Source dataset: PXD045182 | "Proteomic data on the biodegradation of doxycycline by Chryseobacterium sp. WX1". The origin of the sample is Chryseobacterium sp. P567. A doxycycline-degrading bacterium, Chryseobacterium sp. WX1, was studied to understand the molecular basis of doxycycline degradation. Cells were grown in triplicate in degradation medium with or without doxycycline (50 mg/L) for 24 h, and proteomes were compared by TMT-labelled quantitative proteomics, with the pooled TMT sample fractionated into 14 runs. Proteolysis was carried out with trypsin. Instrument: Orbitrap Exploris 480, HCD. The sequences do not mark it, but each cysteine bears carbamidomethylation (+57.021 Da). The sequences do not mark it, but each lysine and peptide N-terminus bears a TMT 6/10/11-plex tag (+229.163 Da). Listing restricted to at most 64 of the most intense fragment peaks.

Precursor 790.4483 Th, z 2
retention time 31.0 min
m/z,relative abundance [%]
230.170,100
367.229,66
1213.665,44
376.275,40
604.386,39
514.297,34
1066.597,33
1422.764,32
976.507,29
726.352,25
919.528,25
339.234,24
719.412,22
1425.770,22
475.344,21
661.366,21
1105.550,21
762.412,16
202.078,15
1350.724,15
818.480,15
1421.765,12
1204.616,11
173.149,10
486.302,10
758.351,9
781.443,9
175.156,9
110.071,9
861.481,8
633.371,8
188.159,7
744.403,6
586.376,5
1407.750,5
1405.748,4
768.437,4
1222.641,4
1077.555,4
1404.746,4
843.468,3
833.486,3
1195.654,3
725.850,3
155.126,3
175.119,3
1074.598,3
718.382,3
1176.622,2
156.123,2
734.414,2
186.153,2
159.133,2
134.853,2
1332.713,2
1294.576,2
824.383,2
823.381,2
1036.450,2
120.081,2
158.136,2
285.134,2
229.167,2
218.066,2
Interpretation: HFFTVDEVK, almost certain, 99%
Chemical formula: C69[13C]8H116N14[15N]2O19 | Calculated mass: 1578.8812 Da | Matched intensity: 75% | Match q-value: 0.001 | Residues whose order the peaks leave open: none
Peak labels: {"y1+": 376.28, "y2+": 475.34, "y3+": 604.39, "y4+": 719.41, "y5+": 818.48, "y6+": 919.53, "y7+": 1066.60, "y8+": 1213.67, "b1+": 367.23, "b2+": 514.30, "b3+": 661.37, "b4+": 762.41, "b5+": 861.48, "b6+": 976.51, "b7+": 1105.55, "b8+": 1204.62, "y3-H2O+": 586.38, "y8-H2O+": 1195.65, "b4-H2O+": 744.40, "b5-H2O+": 843.47, "a1+": 339.23, "a2+": 486.30, "a3+": 633.37, "a4+": 734.41, "a5+": 833.49, "a7+": 1077.56, "a8+": 1176.62, "precursor-H2O++": 781.44, "imm H": 110.07, "imm F": 120.08, "cleaved tag": 230.17}